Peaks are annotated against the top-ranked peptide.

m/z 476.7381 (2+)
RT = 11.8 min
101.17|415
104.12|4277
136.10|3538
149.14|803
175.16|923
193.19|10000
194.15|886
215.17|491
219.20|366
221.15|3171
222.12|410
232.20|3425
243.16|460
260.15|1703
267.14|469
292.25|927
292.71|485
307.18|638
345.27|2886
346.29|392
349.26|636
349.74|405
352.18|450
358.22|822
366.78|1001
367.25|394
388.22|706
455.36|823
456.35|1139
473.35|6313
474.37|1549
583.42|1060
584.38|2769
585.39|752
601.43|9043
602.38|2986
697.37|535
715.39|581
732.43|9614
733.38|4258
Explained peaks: 175.16 [y1 +R] | 232.20 [y2 +G] | 345.27 [y3 +I] | 473.35 [y4 +Q] | 601.43 [y5 +Q] | 732.43 [y6 +M] | 366.78 [y6^2+] | 221.15 [b2 +GY] | 352.18 [b3 +M] | 215.17 [y2-NH3] | 455.36 [y4-H2O] | 456.35 [y4-NH3] | 583.42 [y5-H2O] | 584.38 [y5-NH3] | 715.39 [y6-NH3] | 193.19 [a2] | 104.12 [M immonium] | 136.10 [Y immonium] | 474.37 [y4 13C] | 585.39 [y5-NH3 13C] | 602.38 [y5 13C] | 733.38 [y6 13C]
Possible sequences: {"GYMQQIGR": "99%"}
Chemical formula: C40H65N13O12S
Monoisotopic mass: 951.4596 Da
Precursor error: +2.1 ppm
Share of listed intensity explained: 86%
From protein: Multifunctional fusion protein (rpo1C, A9A460)
Position in protein: 1191-1198
Taxon: Nitrosopumilus maritimus
Measured neutral mass: 951.462 Da
Residues the ladder does not order: G1-Y2

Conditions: Sample from Nitrosopumilus maritimus SCM1. Proteins were subjected to digestion with trypsin. Data acquired on Orbitrap Fusion. Expect fragment mass errors of up to 0.5 m/z.